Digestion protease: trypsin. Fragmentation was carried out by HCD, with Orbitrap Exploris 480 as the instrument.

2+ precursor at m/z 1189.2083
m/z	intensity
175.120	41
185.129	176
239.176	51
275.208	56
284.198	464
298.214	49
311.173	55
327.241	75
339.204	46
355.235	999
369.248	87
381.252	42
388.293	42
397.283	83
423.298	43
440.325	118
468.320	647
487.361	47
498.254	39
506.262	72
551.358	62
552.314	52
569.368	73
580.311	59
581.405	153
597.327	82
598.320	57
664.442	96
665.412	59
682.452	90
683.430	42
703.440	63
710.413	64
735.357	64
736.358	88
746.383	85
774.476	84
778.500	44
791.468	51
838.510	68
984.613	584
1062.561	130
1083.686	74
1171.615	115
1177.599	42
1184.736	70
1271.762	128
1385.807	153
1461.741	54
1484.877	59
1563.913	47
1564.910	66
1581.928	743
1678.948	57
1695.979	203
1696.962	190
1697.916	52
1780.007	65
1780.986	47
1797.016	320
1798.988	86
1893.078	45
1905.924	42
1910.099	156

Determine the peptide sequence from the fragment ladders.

From precursor m/z 1189.2083 and charge 2+, the neutral mass comes to 2376.402 Da.

y fragments, read from the C-terminus, starting with one water and one proton (19.018):
y2 275.208: +256.190 = maybe K + K
y3 388.293: +113.085 = L/I
y4 487.361: +99.068 = V
y6 703.440: +216.079 = possibly D + T, or E + S (order not shown)
y7 774.476: +71.036 = A
y9 984.613: +210.137 = possibly L/I + P (order not shown)
y10 1083.686: +99.073 = V
y11 1184.736: +101.050 = T
y12 1271.762: +87.026 = S
y13 1385.807: +114.045 = N
y14 1484.877: +99.070 = V
y15 1581.928: +97.051 = P
y16 1695.979: +114.051 = N
y17 1797.016: +101.037 = T
y18 1910.099: +113.083 = L/I
Delta (MH+ - last y): 467.31 = an open gap

Series: b; read from: N-terminus; start: a proton (1.007):
b2 185.129: +184.122 = possibly A + L/I (order not shown)
b3 284.198: +99.069 = V
b4 355.235: +71.037 = A
b5 468.320: +113.085 = L/I
b6 581.405: +113.085 = L/I
b7 682.452: +101.047 = T

Putting the steps together: (184.122 Da)VALLTNPVNSTV(210.137 Da)A(216.079 Da)VL(256.190 Da). This is not a full sequence. Read L as L or I.

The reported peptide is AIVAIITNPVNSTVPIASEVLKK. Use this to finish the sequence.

The gap of 184.122 is AI, calculated 184.121.
The gap of 210.137 is PI, calculated 210.137.
The gap of 216.079 is SE, calculated 216.075.
The gap of 256.190 is KK, calculated 256.190.
Calculated mass 2376.399 Da; observed 2376.402 Da.

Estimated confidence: 99%
What each peak is: y2 = 275.208 | y3 = 388.293 | y4 = 487.361 | y6 = 703.440 | y7 = 774.476 | y9 = 984.613 | y10 = 1083.686 | y11 = 1184.736 | y12 = 1271.762 | y13 = 1385.807 | y14 = 1484.877 | y15 = 1581.928 | y15 2+ = 791.468 | y16 = 1695.979 | y17 = 1797.016 | y18 = 1910.099 | b2 = 185.129 | b3 = 284.198 | b4 = 355.235 | b5 = 468.320 | b6 = 581.405 | b7 = 682.452 | y15-H2O = 1563.913 | y15-NH3 = 1564.910 | y16-NH3 = 1678.948 | y17-NH3 = 1780.007 | y18-NH3 = 1893.078 | b7-H2O = 664.442 | a4 = 327.241 | a5 = 440.325 | internal AII = 298.214 | internal NPV = 311.173 | internal VPIA = 381.252 | internal IVAI = 397.283 | internal PIASE = 498.254 | internal PIASEV = 597.327 | internal PVNSTV = 598.320